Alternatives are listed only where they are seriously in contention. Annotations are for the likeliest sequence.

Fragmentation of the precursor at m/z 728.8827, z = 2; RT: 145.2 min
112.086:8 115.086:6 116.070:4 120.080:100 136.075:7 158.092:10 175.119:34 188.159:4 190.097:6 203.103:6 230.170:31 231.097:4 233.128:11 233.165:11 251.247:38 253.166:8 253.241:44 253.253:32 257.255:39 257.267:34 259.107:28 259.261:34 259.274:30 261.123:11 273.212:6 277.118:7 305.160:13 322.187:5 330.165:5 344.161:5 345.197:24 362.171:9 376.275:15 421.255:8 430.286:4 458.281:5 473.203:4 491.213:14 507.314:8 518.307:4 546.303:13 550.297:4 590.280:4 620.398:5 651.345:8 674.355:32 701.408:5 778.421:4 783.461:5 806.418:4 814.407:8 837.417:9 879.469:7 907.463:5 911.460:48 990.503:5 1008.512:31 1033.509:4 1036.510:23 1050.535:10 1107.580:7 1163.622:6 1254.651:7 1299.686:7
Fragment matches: 175.119 y1 +R | 322.187 y2 +F | 421.255 y3 +V | 550.297 y4 +E | 651.345 y5 +T | 814.407 y6 +Y | 911.460 y7 +P | 277.118 b2 +(ac)-SF | 546.303 b4 +IR | 806.418 b6 +PY | 907.463 b7 +T | 1036.510 b8 +E | 158.092 y1-NH3 | 305.160 y2-NH3 | 1050.535 y8-NH3 | 1163.622 y9-NH3 | 259.107 b2-H2O | 518.307 a4 | 778.421 a6 | 879.469 a7 | 1008.512 a8 | 330.165 int(TEV) | 344.161 int(PYT-H2O) | 362.171 int(PYT) | 491.213 int(PYTE) | 590.280 int(PYTEV) | 112.086 immonium R-NH3 | 120.080 immonium F | 136.075 immonium Y
Top candidate: (ac)-SFIRPYTEVFR
Match confidence: 0.99
Modified residues: acetylation on the N-terminus
Formula: C69H101N17O18
Calculated mass: 1455.7510 Da
Precursor error: -0.1 ppm
Intensity explained: 46%
Source protein: NADH dehydrogenase [ubiquinone] 1 alpha subcomplex subunit 12 (MGAL_10B021962, A0A8B6F1J8)
Protein positions: 2-12
Species: Mytilus galloprovincialis
Order not fixed by the main ion series: S1-F2, I3-R4

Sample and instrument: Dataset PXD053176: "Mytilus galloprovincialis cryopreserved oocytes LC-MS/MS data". The sample was sourced from Mytilus galloprovincialis. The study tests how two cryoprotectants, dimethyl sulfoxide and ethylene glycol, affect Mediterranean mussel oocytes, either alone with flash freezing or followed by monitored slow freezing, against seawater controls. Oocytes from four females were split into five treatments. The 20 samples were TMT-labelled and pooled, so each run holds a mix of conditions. Experimental condition: material: oocytes; multiplexed conditions: seawater control, DMSO 1.5 M, ethylene glycol 1.5 M, each cryoprotectant with flash freezing or monitored slow freezing; fraction: 5. The protease used was trypsin. These spectra were measured on LTQ Orbitrap Elite.